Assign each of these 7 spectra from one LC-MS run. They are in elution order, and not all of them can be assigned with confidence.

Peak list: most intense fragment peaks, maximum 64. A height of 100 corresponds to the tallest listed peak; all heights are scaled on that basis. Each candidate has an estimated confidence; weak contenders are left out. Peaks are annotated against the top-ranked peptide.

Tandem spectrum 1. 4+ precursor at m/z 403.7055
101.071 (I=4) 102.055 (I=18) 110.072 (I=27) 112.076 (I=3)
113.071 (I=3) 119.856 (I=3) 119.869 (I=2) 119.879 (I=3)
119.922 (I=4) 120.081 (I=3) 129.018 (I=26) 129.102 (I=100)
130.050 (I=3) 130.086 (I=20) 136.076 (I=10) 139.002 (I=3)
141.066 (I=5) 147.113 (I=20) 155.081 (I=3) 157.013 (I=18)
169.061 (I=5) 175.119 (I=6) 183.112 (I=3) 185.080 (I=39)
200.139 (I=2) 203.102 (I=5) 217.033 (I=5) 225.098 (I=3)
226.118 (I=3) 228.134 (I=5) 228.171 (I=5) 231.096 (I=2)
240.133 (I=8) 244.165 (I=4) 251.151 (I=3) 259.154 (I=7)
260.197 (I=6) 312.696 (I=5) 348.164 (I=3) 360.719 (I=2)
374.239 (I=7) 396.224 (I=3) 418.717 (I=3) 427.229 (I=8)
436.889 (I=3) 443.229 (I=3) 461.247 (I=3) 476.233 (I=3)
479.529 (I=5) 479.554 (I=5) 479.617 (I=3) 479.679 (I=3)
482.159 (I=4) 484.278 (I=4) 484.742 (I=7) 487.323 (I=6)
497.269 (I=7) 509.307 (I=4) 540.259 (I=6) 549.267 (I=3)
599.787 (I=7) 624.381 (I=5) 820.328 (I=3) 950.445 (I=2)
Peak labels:
y1: 147.113
y2: 260.197
y3: 374.239
y4: 487.323
y4^2+: 244.165
y5: 624.381
y5^2+: 312.696
y7^2+: 427.229
y8^2+: 484.742
y9^2+: 549.267
y10^2+: 599.787
y1-18: 129.102
y1-17: 130.086
y7-17^2+: 418.717
y8-17^2+: 476.233
y9-18^2+: 540.259
b2-18: 169.061
b4-18: 396.224
b5-18: 497.269
a1: 102.055
int(N(deam)NDH): 482.159
Imm-H: 110.072
Leading candidate: EGVKTEN(deam)NDHINLK 95% or EGVKTENN(deam)DHINLK 5%
Positional isomers that this scan does not fully resolve.
Backbone bonds with an ion: 9 of 13
From protein: Small ubiquitin-related modifier 2 (SUMO2, P61956)
Stretches of unproven order: E1-K4, N8-D9

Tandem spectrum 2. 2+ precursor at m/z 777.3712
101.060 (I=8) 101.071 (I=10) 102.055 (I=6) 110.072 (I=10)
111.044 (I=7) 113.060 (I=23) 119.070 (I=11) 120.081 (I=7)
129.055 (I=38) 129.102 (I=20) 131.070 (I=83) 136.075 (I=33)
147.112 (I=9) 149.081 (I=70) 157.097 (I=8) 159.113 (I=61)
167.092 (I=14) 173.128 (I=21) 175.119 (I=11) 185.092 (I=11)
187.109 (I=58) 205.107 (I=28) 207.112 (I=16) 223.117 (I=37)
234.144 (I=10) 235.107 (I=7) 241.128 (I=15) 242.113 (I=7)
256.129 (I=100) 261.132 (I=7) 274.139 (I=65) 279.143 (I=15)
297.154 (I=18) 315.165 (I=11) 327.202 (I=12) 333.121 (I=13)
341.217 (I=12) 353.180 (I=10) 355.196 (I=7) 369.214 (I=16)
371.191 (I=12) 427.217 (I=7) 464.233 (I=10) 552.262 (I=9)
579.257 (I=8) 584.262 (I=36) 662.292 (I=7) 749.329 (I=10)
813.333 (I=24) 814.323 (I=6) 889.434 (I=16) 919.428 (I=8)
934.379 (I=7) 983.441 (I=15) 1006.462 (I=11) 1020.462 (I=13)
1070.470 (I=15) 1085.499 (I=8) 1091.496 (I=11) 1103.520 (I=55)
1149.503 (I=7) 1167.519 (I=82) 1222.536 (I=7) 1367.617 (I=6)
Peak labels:
y1: 147.112
y2: 234.144
y4: 464.233
y5: 579.257
y7: 813.333
y9: 983.441
y10: 1070.470
y11: 1167.519
y11^2+: 584.262
y13: 1367.617
b2: 187.109
b3: 274.139
y1-18: 129.102
y7-64: 749.329
y10-64: 1006.462
y11-64: 1103.520
y11-18: 1149.503
y11-64^2+: 552.262
b3-18: 256.129
b4-18: 369.214
a2: 159.113
int(PSG): 242.113
int(LPSG): 355.196
Imm-E: 102.055
Leading candidate: SVSLPSGISM(ox)DTESK 99%
Backbone bonds with an ion: 10 of 14
From protein: Zinc finger protein 384 (ZNF384, Q8TF68)
Stretches of unproven order: S1-V2, G7-I8, S9-M10, T12-E13

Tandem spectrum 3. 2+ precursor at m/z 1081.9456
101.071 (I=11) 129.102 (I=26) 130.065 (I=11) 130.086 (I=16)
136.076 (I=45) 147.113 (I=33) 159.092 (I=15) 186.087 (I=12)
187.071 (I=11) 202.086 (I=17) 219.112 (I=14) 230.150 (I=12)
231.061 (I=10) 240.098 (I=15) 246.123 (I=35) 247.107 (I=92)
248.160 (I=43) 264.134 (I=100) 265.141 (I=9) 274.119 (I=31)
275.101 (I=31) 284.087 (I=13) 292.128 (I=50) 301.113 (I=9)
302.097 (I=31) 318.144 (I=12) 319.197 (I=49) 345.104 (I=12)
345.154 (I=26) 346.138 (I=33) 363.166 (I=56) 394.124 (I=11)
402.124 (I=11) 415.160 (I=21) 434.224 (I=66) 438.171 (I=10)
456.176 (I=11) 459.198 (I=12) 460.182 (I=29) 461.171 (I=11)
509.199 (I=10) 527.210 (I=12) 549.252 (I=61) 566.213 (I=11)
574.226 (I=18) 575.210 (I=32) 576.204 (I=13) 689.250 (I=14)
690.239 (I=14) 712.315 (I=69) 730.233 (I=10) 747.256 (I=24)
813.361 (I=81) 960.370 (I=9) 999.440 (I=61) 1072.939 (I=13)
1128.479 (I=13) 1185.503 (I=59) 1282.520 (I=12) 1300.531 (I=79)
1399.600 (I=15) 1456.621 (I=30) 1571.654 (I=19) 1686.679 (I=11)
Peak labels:
y1: 147.113
y2: 248.160
y3: 319.197
y4: 434.224
y5: 549.252
y6: 712.315
y7: 813.361
y8: 999.440
y9: 1128.479
y10: 1185.503
y11: 1300.531
y12: 1399.600
y13: 1456.621
y14: 1571.654
y15: 1686.679
b2: 292.128
b3: 363.166
y1-18: 129.102
y1-17: 130.086
y2-18: 230.150
y11-18: 1282.520
b2-18: 274.119
b2-17: 275.101
b3-18: 345.154
b3-17: 346.138
b4-18: 459.198
b4-17: 460.182
b5-18: 574.226
b5-17: 575.210
b6-18: 689.250
b6-17: 690.239
b7-17: 747.256
b9-18: 960.370
a1: 101.071
a2: 264.134
p-18^2+: 1072.939
int(AN): 186.087
int(GE): 187.071
int(DN(deam)): 231.061
int(DGE-18): 284.087
int(AND): 301.113
int(DGE): 302.097
int(NDN(deam)): 345.104
int(YDD): 394.124
int(NDN(deam)G): 402.124
Imm-Y: 136.076
Imm-W: 159.092
Leading candidate: QYANDN(deam)GVDGEWTYDDATK 99%
Backbone bonds with an ion: 17 of 18
From protein: Immunoglobulin G-binding protein G (spg, P06654)
Stretches of unproven order: Q1-Y2

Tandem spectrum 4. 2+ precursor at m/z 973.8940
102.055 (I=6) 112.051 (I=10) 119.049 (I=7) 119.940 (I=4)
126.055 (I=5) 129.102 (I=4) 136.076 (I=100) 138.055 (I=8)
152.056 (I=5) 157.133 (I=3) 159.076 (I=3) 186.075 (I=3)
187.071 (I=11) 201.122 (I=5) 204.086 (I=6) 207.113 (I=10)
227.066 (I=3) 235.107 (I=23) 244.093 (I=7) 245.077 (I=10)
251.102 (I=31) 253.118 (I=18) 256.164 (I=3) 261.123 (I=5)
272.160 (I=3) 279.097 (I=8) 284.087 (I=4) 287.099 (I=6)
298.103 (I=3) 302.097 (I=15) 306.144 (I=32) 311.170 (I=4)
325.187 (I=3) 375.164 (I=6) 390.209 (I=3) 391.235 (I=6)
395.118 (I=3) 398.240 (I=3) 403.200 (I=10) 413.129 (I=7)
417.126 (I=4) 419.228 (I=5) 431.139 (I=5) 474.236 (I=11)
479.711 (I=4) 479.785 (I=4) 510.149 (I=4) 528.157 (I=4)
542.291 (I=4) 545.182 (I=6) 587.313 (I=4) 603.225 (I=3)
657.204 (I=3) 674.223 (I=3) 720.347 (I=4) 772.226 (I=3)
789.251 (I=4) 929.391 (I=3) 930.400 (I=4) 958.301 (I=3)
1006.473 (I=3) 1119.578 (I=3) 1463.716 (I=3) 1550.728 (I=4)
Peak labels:
y2: 253.118
b2: 235.107
b3: 306.144
b4: 419.228
b6-18: 587.313
a2: 207.113
a4: 391.235
int(AAL): 256.164
int(ALS): 272.160
int(DGE-18): 284.087
int(DGE): 302.097
int(DGED): 417.126
int(GEDE): 431.139
Imm-E: 102.055
Imm-Y: 136.076
Leading candidate: YAALSVDGEDENEGEDYA 80%

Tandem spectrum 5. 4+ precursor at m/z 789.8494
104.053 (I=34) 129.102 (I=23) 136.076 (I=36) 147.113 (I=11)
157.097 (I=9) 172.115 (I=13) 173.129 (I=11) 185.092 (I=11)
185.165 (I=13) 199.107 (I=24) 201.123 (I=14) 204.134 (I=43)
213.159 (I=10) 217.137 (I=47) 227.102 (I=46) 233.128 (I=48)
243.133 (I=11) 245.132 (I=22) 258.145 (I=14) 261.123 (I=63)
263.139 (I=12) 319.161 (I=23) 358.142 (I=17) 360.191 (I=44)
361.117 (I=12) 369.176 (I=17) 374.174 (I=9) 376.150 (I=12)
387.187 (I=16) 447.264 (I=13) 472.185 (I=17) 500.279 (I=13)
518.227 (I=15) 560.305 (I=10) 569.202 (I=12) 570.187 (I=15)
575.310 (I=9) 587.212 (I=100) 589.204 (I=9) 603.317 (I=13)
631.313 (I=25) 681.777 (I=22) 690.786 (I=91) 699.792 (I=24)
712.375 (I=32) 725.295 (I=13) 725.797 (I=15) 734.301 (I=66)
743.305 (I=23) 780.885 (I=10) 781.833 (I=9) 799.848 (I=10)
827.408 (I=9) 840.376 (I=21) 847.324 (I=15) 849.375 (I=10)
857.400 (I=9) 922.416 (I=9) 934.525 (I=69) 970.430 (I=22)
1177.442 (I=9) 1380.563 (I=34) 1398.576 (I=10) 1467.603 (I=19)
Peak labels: no ion series assigned
Leading candidate: unknown

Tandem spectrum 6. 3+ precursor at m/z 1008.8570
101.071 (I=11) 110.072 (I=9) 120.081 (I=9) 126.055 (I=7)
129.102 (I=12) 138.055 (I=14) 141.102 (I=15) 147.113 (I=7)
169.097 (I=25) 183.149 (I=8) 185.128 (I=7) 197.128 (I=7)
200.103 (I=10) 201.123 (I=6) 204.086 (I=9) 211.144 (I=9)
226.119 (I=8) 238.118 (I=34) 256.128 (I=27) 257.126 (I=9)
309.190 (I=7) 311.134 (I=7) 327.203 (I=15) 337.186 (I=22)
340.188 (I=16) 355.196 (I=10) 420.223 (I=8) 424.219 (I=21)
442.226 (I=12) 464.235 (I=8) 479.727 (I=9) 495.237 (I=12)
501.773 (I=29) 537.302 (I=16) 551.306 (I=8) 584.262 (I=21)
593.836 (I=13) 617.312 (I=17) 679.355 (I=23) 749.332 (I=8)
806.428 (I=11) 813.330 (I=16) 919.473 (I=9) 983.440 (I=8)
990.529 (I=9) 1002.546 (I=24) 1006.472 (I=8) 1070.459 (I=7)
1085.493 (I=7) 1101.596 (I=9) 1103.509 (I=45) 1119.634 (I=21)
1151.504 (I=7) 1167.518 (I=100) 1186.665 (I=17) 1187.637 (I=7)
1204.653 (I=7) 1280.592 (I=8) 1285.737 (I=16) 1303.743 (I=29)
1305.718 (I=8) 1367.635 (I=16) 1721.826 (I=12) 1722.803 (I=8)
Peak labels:
y1: 147.113
y4: 464.235
y7: 813.330
y9: 983.440
y10: 1070.459
y11: 1167.518
y11^2+: 584.262
y12: 1280.592
y13: 1367.635
y17: 1721.826
b2: 185.128
b6: 679.355
b9: 990.529
b12: 1303.743
y1-18: 129.102
y7-64: 749.332
y10-64: 1006.472
b11-18: 1186.665
b11-18^2+: 593.836
b12-18: 1285.737
int(PAS-18): 238.118
int(PAS): 256.128
int(VPAS): 355.196
int(PASVS): 442.226
int(PPHY): 495.237
Imm-H: 110.072
Leading candidate: LAPPHYPTLLTVPASVSLPSGISM(ox)DTESK 90%
Backbone bonds with an ion: 12 of 28
From protein: Zinc finger protein 384 (ZNF384, Q8TF68)
Stretches of unproven order: L1-A2, P3-Y6, P7-L9, L10-V12, P13-V16, G21-I22, S23-D25, T26-S28

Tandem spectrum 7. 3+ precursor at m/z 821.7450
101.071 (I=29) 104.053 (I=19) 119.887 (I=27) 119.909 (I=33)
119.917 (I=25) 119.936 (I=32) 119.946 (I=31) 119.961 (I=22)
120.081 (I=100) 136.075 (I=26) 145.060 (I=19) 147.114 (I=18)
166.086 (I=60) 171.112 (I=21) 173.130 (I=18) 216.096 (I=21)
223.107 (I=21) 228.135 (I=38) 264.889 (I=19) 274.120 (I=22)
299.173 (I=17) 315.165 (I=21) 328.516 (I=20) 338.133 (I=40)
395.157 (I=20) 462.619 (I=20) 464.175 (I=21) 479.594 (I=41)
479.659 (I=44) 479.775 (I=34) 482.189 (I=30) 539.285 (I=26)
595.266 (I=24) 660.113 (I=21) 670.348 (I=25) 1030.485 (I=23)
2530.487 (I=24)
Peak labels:
y1: 166.086
y2: 223.107
y3: 338.133
y4: 395.157
y5: 482.189
y6: 595.266
b3: 299.173
b7: 670.348
y5-18: 464.175
b6-17: 539.285
int(SIN): 315.165
Imm-Q: 101.071
Imm-M: 104.053
Imm-F: 120.081
Leading candidate: LANSGINVMQVADLQSINISGN(deam)GF 85%
Backbone bonds with an ion: 8 of 23
From protein: Transcription factor Sp1 (SP1, P08047)
Stretches of unproven order: L1-N3, S4-N7, V8-N18

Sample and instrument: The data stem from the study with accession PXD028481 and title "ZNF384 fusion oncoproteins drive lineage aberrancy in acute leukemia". The biological source of the sample is Homo sapiens. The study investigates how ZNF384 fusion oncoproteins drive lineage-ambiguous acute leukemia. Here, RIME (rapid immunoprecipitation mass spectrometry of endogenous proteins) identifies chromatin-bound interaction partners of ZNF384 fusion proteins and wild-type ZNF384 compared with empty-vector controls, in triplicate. RIME: chromatin immunoprecipitation on beads, overnight on-bead trypsin digestion plus a second 4 h digest, C18 cleanup; Dionex Ultimate 3000 UHPLC with Q Exactive, top-10 DDA HCD. Protease for the digest: trypsin. Data were collected with HCD fragmentation on Q Exactive.